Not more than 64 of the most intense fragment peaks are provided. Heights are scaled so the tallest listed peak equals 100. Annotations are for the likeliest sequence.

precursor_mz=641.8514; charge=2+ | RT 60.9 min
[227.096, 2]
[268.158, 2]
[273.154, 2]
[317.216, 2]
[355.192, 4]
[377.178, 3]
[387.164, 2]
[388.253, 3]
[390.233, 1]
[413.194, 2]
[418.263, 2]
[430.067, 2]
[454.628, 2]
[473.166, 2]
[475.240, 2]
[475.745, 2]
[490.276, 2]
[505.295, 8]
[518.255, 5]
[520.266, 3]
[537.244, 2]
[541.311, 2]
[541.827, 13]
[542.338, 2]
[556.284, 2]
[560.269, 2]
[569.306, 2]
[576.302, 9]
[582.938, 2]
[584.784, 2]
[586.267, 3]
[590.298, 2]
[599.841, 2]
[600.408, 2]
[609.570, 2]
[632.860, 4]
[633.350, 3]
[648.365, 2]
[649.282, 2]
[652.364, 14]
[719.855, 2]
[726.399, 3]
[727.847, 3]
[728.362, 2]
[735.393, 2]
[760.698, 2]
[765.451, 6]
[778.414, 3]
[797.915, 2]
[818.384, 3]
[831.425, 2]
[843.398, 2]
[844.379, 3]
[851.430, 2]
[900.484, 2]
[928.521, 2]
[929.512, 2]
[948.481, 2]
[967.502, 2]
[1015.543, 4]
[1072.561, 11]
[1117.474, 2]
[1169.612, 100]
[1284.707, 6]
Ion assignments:
mz,ion
317.216,y3
418.263,y4
505.295,y5
652.364,y6
765.451,y7
928.521,y8
1015.543,y9
1072.561,y10
1169.612,y11
355.192,b4
518.255,b5
778.414,b7
576.302,y11-H2O²⁺
948.481,b9-H2O
632.860,precursor-H2O²⁺
633.350,precursor-NH3²⁺
First choice: LPGSYLFSTIGK 0.99
Calculated monoisotopic mass: 1281.6969 Da; Matched intensity: 61%; Bond coverage: 9 of 11; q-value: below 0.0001; Stretches of unproven order: I10-K12

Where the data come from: Digest: trypsin.